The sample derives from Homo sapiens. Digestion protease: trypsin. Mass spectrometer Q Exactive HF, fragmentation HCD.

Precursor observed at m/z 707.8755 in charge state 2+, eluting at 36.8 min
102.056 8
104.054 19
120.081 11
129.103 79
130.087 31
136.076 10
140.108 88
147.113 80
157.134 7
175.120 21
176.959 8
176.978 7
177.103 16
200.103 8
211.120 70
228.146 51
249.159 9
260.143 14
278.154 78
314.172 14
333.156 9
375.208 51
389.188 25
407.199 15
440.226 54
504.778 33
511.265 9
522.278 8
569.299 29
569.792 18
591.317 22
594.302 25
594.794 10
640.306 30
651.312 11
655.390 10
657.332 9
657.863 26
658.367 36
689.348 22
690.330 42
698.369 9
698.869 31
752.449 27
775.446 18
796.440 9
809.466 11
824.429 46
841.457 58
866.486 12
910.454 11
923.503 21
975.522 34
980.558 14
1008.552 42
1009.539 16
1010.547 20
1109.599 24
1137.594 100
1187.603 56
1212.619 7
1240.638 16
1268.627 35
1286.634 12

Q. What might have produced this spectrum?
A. ARPDAEK(prop)K(prop)EMK [90%]

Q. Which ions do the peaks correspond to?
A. 102.056 -> imm. E, 104.054 -> imm. M, 129.103 -> y1-H2O, 130.087 -> y1-NH3, 147.113 -> y1, 211.120 -> b2-NH3, 228.146 -> b2, 260.143 -> y2-H2O, 278.154 -> y2, 314.172 -> internal EK(prop), 389.188 -> y3-H2O, 407.199 -> y3, 440.226 -> b4, 504.778 -> b8++, 511.265 -> b5, 569.299 -> b9++, 591.317 -> y4, 594.302 -> y9++, 640.306 -> b6, 698.869 -> p-H2O++, 775.446 -> y5, 824.429 -> b7, 975.522 -> y7, 980.558 -> a8, 1008.552 -> b8, 1109.599 -> a9, 1137.594 -> b9, 1187.603 -> y9, 1240.638 -> a10, 1268.627 -> b10

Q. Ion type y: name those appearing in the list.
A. y1, y2, y3, y4, y5, y7 and y9.

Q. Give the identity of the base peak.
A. The ion b9 accounts for m/z 1137.594: the first 9 residues (ARPDAEKKE), charge 1+.

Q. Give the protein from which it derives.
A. Actin-related protein 2/3 complex subunit 2 (ARPC2, O15144), residues 280 to 290.

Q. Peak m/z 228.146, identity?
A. m/z 228.146 is labelled b2, which refers to the first 2 residues (AR), charge 1+.